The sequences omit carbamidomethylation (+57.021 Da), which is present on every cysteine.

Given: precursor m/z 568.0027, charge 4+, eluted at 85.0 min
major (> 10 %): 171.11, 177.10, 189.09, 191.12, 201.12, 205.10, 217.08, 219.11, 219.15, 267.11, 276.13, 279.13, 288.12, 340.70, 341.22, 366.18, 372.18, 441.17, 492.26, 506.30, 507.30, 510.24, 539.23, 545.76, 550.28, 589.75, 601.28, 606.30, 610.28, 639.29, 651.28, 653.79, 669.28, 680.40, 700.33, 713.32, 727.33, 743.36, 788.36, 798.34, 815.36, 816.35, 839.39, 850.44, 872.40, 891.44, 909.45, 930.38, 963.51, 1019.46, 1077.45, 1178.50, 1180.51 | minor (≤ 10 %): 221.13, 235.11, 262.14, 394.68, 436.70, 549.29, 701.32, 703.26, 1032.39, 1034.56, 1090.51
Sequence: LDHSTDFFSEAFEHNGRPY (prob. 0.99)
Elemental formula: C102H137N27O33; Error: -2.4 ppm; Explained intensity: 52%; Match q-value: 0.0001; Protein: 1,4-alpha-glucan-branching enzyme (GBE1, Q04446); Residues: 663-681; Organism: Homo sapiens; Observed mass: 2267.982 Da; Termini: one end was not made by the enzyme
Labelled peaks: 279.13 = y2, 492.26 = y4, 606.30 = y5, 743.36 = y6, 372.18 = y6^2, 872.40 = y7, 436.70 = y7^2, 1019.46 = y8, 510.24 = y8^2, 1090.51 = y9, 545.76 = y9^2, 610.28 = y10^2, 653.79 = y11^2, 727.33 = y12^2, 366.18 = b3, 669.28 = b6, 816.35 = b7, 601.28 = y10-H2O^2, 651.28 = b6-H2O, 798.34 = b7-H2O, 201.12 = a2, 788.36 = a7, 189.09 = int ST, 191.12 = int AF-CO, 217.08 = int TD, 219.11 = int AF, 235.11 = int FS, 288.12 = int SEA, 441.17 = int DHST

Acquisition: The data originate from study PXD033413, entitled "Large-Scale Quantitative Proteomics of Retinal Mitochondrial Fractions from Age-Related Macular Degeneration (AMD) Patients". This sample is of Homo sapiens origin. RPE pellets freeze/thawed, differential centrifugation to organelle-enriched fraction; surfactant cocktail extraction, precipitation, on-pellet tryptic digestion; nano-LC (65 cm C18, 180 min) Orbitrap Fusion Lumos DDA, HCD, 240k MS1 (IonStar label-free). Proteolysis was carried out with trypsin. The peptides were measured on Orbitrap Fusion Lumos.